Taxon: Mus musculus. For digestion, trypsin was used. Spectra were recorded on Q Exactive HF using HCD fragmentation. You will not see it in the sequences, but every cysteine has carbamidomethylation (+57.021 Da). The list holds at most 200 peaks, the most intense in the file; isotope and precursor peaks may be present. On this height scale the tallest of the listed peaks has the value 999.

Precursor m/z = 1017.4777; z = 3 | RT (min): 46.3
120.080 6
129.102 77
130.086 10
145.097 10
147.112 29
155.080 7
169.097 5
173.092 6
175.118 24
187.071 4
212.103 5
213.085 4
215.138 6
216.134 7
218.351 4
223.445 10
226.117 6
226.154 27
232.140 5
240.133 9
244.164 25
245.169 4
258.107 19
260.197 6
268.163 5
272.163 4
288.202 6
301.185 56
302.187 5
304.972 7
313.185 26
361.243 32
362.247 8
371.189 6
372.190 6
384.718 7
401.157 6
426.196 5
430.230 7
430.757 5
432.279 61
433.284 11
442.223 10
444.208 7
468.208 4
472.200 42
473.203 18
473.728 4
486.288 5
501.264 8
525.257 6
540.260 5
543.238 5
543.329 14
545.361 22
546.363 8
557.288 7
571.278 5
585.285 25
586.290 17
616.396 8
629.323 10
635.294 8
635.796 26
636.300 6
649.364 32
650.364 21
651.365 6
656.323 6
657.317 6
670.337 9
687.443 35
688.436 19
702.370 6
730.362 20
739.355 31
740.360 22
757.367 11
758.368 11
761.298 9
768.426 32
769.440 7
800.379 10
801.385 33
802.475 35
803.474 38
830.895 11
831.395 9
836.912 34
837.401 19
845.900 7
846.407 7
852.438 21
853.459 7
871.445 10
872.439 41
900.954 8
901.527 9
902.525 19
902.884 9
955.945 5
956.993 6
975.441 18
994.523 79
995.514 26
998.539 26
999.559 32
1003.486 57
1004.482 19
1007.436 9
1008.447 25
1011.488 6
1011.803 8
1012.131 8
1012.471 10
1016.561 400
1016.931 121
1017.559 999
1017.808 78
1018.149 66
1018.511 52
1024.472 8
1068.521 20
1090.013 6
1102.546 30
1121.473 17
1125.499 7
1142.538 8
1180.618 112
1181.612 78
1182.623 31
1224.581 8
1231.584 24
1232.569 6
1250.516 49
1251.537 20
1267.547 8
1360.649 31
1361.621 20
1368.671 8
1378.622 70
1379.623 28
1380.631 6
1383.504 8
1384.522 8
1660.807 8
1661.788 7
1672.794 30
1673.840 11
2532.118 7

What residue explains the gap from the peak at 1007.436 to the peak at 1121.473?
That is a gap of 114.037, so it matches asparagine (N) (residue mass 114.043).

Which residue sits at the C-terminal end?
K, that is, lysine.

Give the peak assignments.
y1 +K = 147.11; y2 +P = 244.16; y3 +G = 301.19; y4 +E = 430.23; y5 +A = 501.26; y6 +Q = 629.32; y7 +T = 730.36; y9 +AA = 872.44; y10 +M = 1003.49; y11 +V = 1102.55; y12 +E = 1231.58; y13 +E = 1360.65; y16 +PSK = 1672.79; y16²⁺ = 836.91; y17²⁺ +K = 900.95; b2 +TA = 173.09; b7 = 761.30; b9 +VF = 1007.44; b10 +N = 1121.47; b11 +E = 1250.52; b12 +K = 1378.62; b15²⁺ +PSK = 845.90; b18²⁺ +EEV = 1024.47; b19²⁺ +M = 1090.01; b20²⁺ +A = 1125.50; y1-H2O = 129.10; y1-NH3 = 130.09; y2-H2O = 226.15; b2-H2O = 155.08; b15-NH3²⁺ = 837.40; b23-H2O = 2532.12; a2 = 145.10; parent-H2O³⁺ = 1011.49; parent-NH3³⁺ = 1011.80; internal AEG = 258.11; internal KPS = 313.19; internal EKPS = 442.22; internal PSKEEV = 670.34; imm F = 120.08; y2 isotope = 245.17; y3 isotope = 302.19; b15²⁺ isotope = 846.41; y10 isotope = 1004.48; parent-NH3³⁺ isotope = 1012.13; parent-NH3³⁺ 2nd isotope = 1012.47; b12 isotope = 1379.62; b12 2nd isotope = 1380.63

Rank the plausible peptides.
TADSDRDVFNEKPSKEEVMAATQAEGPK
Assignment confidence: 99%
Close rivals: n/a

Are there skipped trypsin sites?
2 missed: after R6 and K15.